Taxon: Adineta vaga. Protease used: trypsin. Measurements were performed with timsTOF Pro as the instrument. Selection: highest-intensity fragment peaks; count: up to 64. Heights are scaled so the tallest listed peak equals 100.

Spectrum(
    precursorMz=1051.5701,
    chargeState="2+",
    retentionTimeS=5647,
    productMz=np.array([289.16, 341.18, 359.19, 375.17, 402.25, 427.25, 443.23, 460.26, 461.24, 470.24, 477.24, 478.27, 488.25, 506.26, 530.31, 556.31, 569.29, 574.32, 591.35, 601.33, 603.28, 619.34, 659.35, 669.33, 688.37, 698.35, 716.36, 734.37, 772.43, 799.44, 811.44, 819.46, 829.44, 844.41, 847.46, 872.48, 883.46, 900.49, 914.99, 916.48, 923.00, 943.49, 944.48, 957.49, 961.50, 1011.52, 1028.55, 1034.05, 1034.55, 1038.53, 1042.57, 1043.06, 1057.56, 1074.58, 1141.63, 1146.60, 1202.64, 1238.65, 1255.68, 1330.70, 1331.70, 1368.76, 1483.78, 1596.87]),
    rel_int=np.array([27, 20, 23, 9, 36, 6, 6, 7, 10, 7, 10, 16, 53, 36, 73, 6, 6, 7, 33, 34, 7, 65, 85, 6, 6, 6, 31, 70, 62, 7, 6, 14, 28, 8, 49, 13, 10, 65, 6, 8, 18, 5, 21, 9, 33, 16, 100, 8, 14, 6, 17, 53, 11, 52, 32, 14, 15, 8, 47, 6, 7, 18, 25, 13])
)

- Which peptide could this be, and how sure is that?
  SGLTFLDLNIQQLEQLNR
Confidence: near certain, 99%

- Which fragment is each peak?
    289.16 y(2)
  341.18 b(4)-H2O
  359.19 b(4)
  402.25 y(3)
  477.24 TFLD internal
  478.27 a(5)
  488.25 b(5)-H2O
  506.26 b(5)
  530.31 y(4)
  591.35 a(6)
  601.33 b(6)-H2O
  619.34 b(6)
  659.35 y(5)
  716.36 b(7)-H2O
  734.37 b(7)
  772.43 y(6)
  819.46 a(8)
  829.44 b(8)-H2O
  847.46 b(8)
  872.48 y(14)²⁺
  883.46 y(7)-NH3
  900.49 y(7)
  923.00 y(15)²⁺
  943.49 b(9)-H2O
  944.48 b(9)-NH3
  961.50 b(9)
  1011.52 y(8)-NH3
  1028.55 y(8)
  1042.57 p-H2O²⁺
  1043.06 p-NH3²⁺
  1057.56 b(10)-NH3
  1074.58 b(10)
  1141.63 y(9)
  1202.64 b(11)
  1238.65 y(10)-NH3
  1255.68 y(10)
  1330.70 b(12)
  1331.70 b(12)+i
  1368.76 y(11)
  1483.78 y(12)
  1596.87 y(13)

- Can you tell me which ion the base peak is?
  m/z 1028.55 is assigned as y(8), that is, the last 8 residues (QQLEQLNR), charge 1+.